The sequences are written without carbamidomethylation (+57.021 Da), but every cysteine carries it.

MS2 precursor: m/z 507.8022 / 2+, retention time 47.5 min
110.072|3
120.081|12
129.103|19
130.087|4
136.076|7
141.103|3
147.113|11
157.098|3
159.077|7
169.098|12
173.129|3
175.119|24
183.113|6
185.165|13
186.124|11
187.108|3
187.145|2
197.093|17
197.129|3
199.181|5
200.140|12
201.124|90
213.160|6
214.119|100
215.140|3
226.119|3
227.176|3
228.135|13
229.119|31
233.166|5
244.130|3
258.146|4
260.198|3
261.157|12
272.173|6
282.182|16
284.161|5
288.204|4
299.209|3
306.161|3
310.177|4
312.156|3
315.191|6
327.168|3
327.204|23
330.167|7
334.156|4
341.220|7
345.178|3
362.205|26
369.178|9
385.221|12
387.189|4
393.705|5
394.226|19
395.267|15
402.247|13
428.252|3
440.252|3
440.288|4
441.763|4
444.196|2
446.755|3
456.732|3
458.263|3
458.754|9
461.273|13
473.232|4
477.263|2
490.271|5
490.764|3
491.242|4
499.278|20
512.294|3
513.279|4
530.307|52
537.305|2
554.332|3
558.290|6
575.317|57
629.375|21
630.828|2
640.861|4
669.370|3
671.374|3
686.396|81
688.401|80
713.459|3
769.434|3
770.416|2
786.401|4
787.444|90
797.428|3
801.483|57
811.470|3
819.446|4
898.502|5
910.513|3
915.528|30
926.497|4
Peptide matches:
1) VNILNVTNK: almost certain, 99%
Molecular formula: C44H79N13O14
Calculated monoisotopic mass: 1013.5869 Da
Precursor error: +2.9 ppm
Backbone bonds with an ion: 8 of 8
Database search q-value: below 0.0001
Measured neutral mass: 1013.590 Da
Order not fixed by the main ion series: none
Peaks accounted for: 129.103 (y1-H2O), 130.087 (y1-NH3), 147.113 (y1), 186.124 (a2), 197.093 (b2-NH3), 214.119 (b2), 244.130 (y2-NH3), 261.157 (y2), 299.209 (a3), 310.177 (b3-NH3), 327.204 (b3), 341.220 (internal NIL), 345.178 (y3-NH3), 362.205 (y3), 428.252 (internal LNVT), 440.288 (b4), 458.263 (y8++), 461.273 (y4), 537.305 (b5-NH3), 554.332 (b5), 558.290 (y5-NH3), 575.317 (y5), 671.374 (y6-NH3), 688.401 (y6), 801.483 (y7), 898.502 (y8-NH3), 915.528 (y8)
Probable second peptide in the scan: DLTGVQNLR, charge 2, m/z 508.28; its peaks: 175.119 (y1), 229.119 (b2), 288.204 (y2), 330.167 (b3), 387.189 (b4), 402.247 (y3), 530.307 (y4), 629.375 (y5), 686.396 (y6), 787.444 (y7)

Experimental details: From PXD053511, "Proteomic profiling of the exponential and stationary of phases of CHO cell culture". The sample under study is from Cricetulus griseus. Sample details: strain: CHO-K1GS (non-antibody producing); material: cell pellet; medium: CD FortiCHO with 4 mM L-glutamine; treatment: cycloheximide before harvest; dose: 100 µg/ml for 5 min; time: 96 h (exponential phase). Proteins were digested with trypsin. MS2 spectra: HCD, acquired on Orbitrap Eclipse.